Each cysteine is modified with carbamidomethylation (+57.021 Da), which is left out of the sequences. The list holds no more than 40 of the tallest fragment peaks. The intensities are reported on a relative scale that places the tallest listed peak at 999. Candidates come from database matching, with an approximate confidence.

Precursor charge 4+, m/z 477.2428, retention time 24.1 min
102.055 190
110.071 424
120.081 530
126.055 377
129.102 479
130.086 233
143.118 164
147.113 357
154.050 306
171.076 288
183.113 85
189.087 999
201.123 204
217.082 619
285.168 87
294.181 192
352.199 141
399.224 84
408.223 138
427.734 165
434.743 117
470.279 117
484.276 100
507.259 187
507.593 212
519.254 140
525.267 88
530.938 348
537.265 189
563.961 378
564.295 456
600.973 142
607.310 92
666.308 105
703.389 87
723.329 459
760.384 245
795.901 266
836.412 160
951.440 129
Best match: SEVAHRFKDLGEENFK [very high, 99%]
Chemical formula: C84H128N24O27
Monoisotopic mass: 1904.9381 Da
Precursor mass error: +2.1 ppm
Protein's organism: Homo sapiens
Observed mass: 1904.942 Da
Assigned peaks:
immonium E: 102.055
immonium H: 110.071
immonium F: 120.081
y1-H2O: 129.102
y1-NH3: 130.086
y1: 147.113
a2: 189.087
b2: 217.082
y2: 294.181
y3: 408.223
y12+++: 507.259
y12+++ 13C: 507.593
y4-H2O: 519.254
y13+++: 530.938
y4: 537.265
y14+++: 563.961
y14+++ 13C: 564.295
y5: 666.308
y6: 723.329
y12++: 760.384
y13++: 795.901
y7: 836.412
y8: 951.440

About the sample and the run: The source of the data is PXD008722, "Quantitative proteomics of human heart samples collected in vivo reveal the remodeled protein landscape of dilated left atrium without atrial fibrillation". The sample was obtained from Homo sapiens. Recorded for this sample: material: right atrium biopsy; clinical group: mitral valve regurgitation; fraction: 8. The enzyme used for digestion was trypsin. Acquisition: HCD on Q Exactive.